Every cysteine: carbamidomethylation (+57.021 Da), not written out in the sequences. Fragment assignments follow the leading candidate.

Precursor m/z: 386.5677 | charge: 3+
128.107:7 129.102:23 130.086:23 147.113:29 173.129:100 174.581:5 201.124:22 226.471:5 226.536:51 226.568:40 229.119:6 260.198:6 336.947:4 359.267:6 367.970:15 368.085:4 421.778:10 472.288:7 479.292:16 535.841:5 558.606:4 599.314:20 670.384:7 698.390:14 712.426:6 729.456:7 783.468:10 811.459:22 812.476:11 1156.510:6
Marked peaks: 147.113 = y1; 260.198 = y2; 359.267 = y3; 421.778 = y7++; 479.292 = y8++; 201.124 = b2; 129.102 = y1-H2O; 130.086 = y1-NH3; 173.129 = a2; 229.119 = internal LD
Sequences that fit:
  SLDIVRDVLK [99%]
PTMs: none
Molecular formula: C51H92N14O16
Calculated monoisotopic mass: 1156.6816 Da
Precursor mass error: -0.3 ppm
Explained intensity: 49%
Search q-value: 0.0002
Order not fixed by the main ion series: S1-L2, I4-D7

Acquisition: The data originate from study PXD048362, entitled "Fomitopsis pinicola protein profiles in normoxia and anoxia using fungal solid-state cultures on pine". Sampled organism(s): Fomitopsis pinicola. The sample was digested using trypsin. The spectra were recorded on Orbitrap Exploris 480.